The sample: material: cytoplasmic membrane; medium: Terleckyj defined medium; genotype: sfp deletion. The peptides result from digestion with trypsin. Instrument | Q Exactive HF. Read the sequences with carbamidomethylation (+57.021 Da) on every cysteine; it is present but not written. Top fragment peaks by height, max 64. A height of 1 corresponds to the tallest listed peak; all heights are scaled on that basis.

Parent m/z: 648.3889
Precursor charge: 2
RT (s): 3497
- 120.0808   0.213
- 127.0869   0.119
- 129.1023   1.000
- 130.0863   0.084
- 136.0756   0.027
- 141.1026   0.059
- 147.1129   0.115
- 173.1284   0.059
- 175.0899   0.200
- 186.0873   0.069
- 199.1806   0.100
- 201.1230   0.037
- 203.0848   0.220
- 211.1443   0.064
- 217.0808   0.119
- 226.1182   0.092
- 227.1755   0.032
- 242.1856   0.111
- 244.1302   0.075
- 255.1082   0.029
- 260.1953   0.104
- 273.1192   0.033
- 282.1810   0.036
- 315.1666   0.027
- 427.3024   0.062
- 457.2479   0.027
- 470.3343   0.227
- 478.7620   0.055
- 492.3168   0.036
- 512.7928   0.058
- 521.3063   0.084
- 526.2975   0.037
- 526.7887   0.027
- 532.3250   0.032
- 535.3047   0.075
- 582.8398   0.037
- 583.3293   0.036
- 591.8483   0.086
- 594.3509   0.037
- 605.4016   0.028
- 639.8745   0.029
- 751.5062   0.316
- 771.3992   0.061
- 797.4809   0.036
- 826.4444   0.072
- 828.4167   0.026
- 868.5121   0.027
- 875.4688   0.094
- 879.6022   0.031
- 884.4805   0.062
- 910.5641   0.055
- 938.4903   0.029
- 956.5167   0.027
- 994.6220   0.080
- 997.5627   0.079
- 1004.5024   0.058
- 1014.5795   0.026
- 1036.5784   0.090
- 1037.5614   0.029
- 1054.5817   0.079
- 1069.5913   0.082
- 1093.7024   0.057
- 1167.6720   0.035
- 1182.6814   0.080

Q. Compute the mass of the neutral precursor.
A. Computed: 1294.763 Da. Method: (m/z − 1.00728) × 2.

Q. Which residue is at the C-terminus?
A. The residue is lysine (K).

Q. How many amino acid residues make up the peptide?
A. It has 12 residues.

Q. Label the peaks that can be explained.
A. 129.1023 [y1-H2O] | 751.5062 [y7] | 470.3343 [y4] | 203.0848 [b2] | 175.0899 [a2] | 147.1129 [y1] | 242.1856 [y2-H2O] | 260.1953 [y2] | 1036.5784 [b10] | 130.0863 [y1-NH3] | 994.6220 [y9] | 826.4444 [b8] | 1093.7024 [y10] | 282.1810 [internal PAL] | 492.3168 [internal PALPL] | 879.6022 [y8] | 639.8745 [p-NH3++] | 605.4016 [internal PALPLL]

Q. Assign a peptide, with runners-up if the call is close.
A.
- AMVDKPALPLLK, very strong

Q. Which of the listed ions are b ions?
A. b2, b8 and b10.

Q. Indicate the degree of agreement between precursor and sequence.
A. Calc. m/z 648.3914, error -3.9 ppm.

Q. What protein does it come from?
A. Elongation factor Ts (tsf, Q8DS12), residues 223 to 234.